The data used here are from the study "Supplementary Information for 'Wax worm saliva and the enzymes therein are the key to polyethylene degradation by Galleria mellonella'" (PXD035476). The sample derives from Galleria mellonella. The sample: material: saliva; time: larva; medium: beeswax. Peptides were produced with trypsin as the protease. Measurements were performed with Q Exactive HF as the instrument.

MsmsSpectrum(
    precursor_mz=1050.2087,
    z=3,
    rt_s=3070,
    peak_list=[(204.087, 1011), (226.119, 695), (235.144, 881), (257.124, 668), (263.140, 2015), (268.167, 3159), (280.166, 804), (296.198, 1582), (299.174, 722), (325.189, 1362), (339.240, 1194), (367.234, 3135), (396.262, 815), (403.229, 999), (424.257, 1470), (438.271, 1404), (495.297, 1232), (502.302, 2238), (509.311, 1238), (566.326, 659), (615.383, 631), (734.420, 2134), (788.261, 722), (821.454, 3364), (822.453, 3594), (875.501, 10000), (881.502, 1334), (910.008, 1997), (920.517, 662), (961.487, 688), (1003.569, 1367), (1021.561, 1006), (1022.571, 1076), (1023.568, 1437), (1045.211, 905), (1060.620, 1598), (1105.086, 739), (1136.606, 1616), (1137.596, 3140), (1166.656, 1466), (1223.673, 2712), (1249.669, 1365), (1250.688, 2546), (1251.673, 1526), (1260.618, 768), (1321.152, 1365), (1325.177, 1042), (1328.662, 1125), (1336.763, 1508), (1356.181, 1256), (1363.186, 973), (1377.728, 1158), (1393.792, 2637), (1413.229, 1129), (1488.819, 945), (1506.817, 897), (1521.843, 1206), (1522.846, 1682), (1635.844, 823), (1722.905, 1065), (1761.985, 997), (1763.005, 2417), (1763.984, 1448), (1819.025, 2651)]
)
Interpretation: APVVAANM[Oxidation]DTTNEPSLQGLYK[Carbamidomethyl]PYIVVER
Match probability: 0.85
Molecular formula: C139H222N36O45S | Calculated mass: 3147.5911 Da | Precursor mass error: +4.2 ppm | Intensity explained: 43% | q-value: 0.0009 | Residues the ladder does not order: A1-V3, N7-E13, P14-L16, P22-Y23, V26-R28
Interpreted peaks: 257.124 internal AAN; 268.167 b3; 296.198 internal PVV; 299.174 internal LQG; 339.240 a4; 367.234 b4; 403.229 y3; 438.271 b5; 502.302 y4; 509.311 b6; 615.383 y5; 875.501 y7; 910.008 y15²⁺; 1060.620 y8; 1223.673 y9; 1336.763 y10; 1356.181 y23²⁺; 1393.792 y11; 1521.843 y12; 1522.846 y12 13C; 1819.025 y15